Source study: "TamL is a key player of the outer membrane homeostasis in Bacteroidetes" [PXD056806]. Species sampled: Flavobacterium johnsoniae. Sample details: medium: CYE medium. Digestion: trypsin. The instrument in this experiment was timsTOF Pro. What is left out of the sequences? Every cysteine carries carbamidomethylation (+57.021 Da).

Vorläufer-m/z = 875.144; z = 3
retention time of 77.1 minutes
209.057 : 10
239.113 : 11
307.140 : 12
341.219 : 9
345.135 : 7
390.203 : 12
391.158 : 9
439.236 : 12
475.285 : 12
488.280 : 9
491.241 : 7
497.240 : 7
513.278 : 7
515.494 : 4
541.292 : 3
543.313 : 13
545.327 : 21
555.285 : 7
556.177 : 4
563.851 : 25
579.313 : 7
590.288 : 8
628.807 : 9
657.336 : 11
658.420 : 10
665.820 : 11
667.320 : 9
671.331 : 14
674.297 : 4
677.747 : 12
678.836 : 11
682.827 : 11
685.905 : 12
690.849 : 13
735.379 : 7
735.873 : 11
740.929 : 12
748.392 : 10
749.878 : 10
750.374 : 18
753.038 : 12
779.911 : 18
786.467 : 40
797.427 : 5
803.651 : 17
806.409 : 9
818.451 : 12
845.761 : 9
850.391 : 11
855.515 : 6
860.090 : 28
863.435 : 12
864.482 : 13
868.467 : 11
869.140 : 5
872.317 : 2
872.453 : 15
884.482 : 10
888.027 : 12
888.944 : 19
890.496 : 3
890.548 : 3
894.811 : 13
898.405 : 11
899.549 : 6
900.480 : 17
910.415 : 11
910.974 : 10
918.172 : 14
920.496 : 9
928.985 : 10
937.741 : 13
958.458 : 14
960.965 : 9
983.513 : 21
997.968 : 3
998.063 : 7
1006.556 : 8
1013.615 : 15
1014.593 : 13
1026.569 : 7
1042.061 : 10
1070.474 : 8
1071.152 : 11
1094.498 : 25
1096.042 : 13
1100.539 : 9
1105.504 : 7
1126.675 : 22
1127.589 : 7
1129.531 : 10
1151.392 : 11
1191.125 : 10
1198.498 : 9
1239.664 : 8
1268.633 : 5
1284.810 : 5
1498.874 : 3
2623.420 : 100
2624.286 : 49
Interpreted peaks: 545.327 [y5], 658.420 [y6 +I], 786.467 [y7 +Q], 899.549 [y8 +L], 1013.615 [y9 +N], 1126.675 [y10 +L], 563.851 [y10^2+], 671.331 [b13^2+], 983.513 [b19^2+], 740.929 [y14-NH3^2+], 491.241 [b10-NH3^2+], 690.849 [b14-H2O^2+], 910.974 [b18-NH3^2+], 869.140 [precursor-H2O^3+], 2623.420 [precursor]
Top candidate: LRGPGDLMGTQQSGVLNLQIADIVK
Assignment confidence: 90%
Calculated mass: 2622.4163 Da
Bonds covered: 7 of 24
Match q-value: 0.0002
Residues the ladder does not order: L1-S13, G14-V15, A21-K25